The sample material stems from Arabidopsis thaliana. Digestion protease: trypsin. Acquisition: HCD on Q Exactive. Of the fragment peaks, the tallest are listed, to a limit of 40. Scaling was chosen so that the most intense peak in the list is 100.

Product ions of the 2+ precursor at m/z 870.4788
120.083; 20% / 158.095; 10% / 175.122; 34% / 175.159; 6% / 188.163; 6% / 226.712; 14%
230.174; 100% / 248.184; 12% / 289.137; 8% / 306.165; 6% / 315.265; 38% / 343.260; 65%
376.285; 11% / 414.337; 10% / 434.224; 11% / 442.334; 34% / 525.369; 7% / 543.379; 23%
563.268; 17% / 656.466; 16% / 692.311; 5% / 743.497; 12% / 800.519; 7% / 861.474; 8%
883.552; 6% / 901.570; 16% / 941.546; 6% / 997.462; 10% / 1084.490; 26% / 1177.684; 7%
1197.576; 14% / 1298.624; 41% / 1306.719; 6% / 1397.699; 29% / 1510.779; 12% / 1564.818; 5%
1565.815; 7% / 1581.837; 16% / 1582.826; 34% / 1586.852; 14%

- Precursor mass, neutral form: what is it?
  1738.943 Da, where the mass equals 2 times (m/z − 1.00728).

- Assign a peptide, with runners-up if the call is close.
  {"[TMT6plex]-LVTLSGTFEEQMR": "confident, 99%"}

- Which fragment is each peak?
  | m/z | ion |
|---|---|
| 120.083 | F immonium |
| 158.095 | y1-NH3 |
| 175.122 | y1 |
| 230.174 | tag ion |
| 289.137 | y2-NH3 |
| 306.165 | y2 |
| 315.265 | a1 |
| 343.260 | b1 |
| 414.337 | a2 |
| 434.224 | y3 |
| 442.334 | b2 |
| 525.369 | b3-H2O |
| 543.379 | b3 |
| 563.268 | y4 |
| 656.466 | b4 |
| 692.311 | y5 |
| 743.497 | b5 |
| 800.519 | b6 |
| 861.474 | parent-H2O++ |
| 883.552 | b7-H2O |
| 901.570 | b7 |
| 997.462 | y8 |
| 1084.490 | y9 |
| 1177.684 | b9 |
| 1197.576 | y10 |
| 1298.624 | y11 |
| 1306.719 | b10 |
| 1397.699 | y12 |

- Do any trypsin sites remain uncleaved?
  No.